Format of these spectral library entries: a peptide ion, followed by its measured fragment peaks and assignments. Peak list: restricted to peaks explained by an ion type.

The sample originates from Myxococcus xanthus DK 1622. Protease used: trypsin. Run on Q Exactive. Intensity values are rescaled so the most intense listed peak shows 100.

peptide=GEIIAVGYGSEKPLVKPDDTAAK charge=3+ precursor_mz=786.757
171.113 / 4 int(AV)
185.128 / 11 int(IA)
187.071 / 42 b2
187.107 / 2 y4-NH3²⁺
193.096 / 3 int(GY-CO)
199.180 / 16 int(II-CO)
218.150 / 5 y2
221.092 / 3 int(GY)
227.175 / 12 int(II)
228.135 / 4 int(AVG)
240.134 / 12 int(EK-H2O)
243.136 / 3 int(EI)
258.146 / 4 int(EK)
272.160 / 18 a3
274.103 / 4 int(GSE)
289.186 / 5 y3
298.212 / 5 int(IIA)
300.156 / 100 b3
310.214 / 3 int(PLV)
385.247 / 4 a4
390.236 / 24 y4
413.238 / 17 b4
456.282 / 11 a5
484.275 / 21 b5
505.262 / 18 y5
571.236 / 3 int(PDDTAA)
577.825 / 4 y11²⁺
641.876 / 8 y12²⁺
699.333 / 9 y7-H2O
717.341 / 50 y7
749.904 / 9 y14²⁺
778.425 / 19 y15²⁺
845.432 / 22 y8
859.953 / 16 y16²⁺
879.456 / 5 y17-H2O²⁺
888.463 / 92 y17²⁺
937.998 / 56 y18²⁺
944.501 / 9 y9
973.513 / 67 y19²⁺
1030.059 / 28 y20²⁺
1136.629 / 4 y11-H2O
1154.641 / 65 y11
1282.742 / 5 y12
Reliability: 99%

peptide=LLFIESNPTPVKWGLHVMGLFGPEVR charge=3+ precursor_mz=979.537
227.175 / 100 b2
233.165 / 30 int(LF-CO)
261.159 / 33 int(LF)
274.186 / 12 y2
374.243 / 69 b3
390.203 / 9 int(FIE)
500.281 / 9 y4
557.305 / 13 y5
704.372 / 30 y6
817.463 / 14 y7
874.474 / 44 y8
904.477 / 13 y16-NH3²⁺
961.538 / 57 y17²⁺
1005.527 / 65 y9
1060.572 / 55 b19²⁺
1061.083 / 79 b19²⁺ isotope
1104.583 / 48 y10
1117.587 / 16 y20²⁺
1161.111 / 33 y21²⁺
1217.136 / 14 y22-NH3²⁺
1225.631 / 30 y22²⁺
1241.642 / 17 y11
1597.828 / 16 y14
1598.827 / 27 y14 isotope
Reliability: 99%

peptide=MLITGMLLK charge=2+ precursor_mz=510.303
74.060 / 3 immonium T
84.081 / 10 immonium K-NH3
86.097 / 84 immonium L/I
104.053 / 44 immonium M
129.102 / 15 y1-H2O
130.086 / 4 y1-NH3
147.113 / 9 y1
187.144 / 2 int(IT-CO)
197.129 / 6 int(IT-H2O)
199.180 / 6 int(LI-CO)
215.139 / 9 int(IT)
217.137 / 100 a2
227.175 / 4 int(LI)
245.132 / 31 b2
260.197 / 8 y2
290.117 / 8 int(TGM)
302.153 / 8 int(GML)
358.216 / 2 b3
373.281 / 7 y3
403.201 / 13 int(ITGM)
415.236 / 1 int(GMLL)
488.290 / 3 a5
504.322 / 2 y4
516.286 / 9 b5
561.344 / 9 y5
662.391 / 23 y6
757.468 / 1 y7-H2O
775.475 / 29 y7
888.559 / 6 y8
Reliability: 99%